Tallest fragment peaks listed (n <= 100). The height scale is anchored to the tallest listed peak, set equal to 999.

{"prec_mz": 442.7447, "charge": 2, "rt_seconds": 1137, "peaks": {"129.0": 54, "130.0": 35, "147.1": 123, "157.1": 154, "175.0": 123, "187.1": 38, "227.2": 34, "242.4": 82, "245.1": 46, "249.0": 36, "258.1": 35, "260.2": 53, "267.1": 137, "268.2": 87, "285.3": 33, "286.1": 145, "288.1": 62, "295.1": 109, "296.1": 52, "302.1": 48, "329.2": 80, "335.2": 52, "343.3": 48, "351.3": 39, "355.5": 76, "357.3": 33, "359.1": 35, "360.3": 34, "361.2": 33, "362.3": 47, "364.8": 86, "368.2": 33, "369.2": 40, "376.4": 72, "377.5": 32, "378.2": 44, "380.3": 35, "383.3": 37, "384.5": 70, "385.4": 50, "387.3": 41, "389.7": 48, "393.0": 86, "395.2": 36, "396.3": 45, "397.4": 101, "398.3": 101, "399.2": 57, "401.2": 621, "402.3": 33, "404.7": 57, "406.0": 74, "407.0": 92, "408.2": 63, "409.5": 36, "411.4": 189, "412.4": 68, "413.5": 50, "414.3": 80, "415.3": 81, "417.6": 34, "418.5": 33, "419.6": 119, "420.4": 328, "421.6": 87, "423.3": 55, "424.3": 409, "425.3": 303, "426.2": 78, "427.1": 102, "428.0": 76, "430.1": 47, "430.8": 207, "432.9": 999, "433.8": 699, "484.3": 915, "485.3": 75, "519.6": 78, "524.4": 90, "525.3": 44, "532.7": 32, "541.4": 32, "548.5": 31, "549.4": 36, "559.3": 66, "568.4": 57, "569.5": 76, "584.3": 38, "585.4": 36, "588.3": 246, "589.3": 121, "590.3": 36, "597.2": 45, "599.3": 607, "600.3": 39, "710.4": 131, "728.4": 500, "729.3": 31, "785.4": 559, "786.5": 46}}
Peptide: VGQ[Deamidated]DPVLR
Confidence in the match: 99%
Calculated mass: 883.4763 Da | Precursor error: -1.7 ppm | Matched intensity: 36% | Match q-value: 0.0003 | Measured neutral mass: 883.475 Da | Residues the ladder does not order: none
Annotated peaks: {"484.3": "y4", "401.2": "b4", "599.3": "y5", "785.4": "y7", "728.4": "y6", "157.1": "b2", "286.1": "b3", "710.4": "b7", "175.0": "y1", "364.8": "y6^2+", "485.3": "y4 13C", "288.1": "y2", "786.5": "y7 13C", "597.2": "b6", "387.3": "y3", "600.3": "y5 13C", "383.3": "b4-H2O", "402.3": "b4 13C", "729.3": "y6 13C"}

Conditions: Taxonomy: Homo sapiens. CARPID: dCasRx-guided biotin ligase labelling of lncRNA-proximal proteins in HEK293T cells, streptavidin enrichment of biotinylated proteins, digestion and quantitative LC-MS/MS. Sample conditions: strain: HEK293T; material: cells; treatment: bait: MALAT1-targeting guide RNA; method: CARPID proximity labelling, LC-MS/MS. Cleaved with trypsin. Fragment m/z values are accurate only to about 0.5.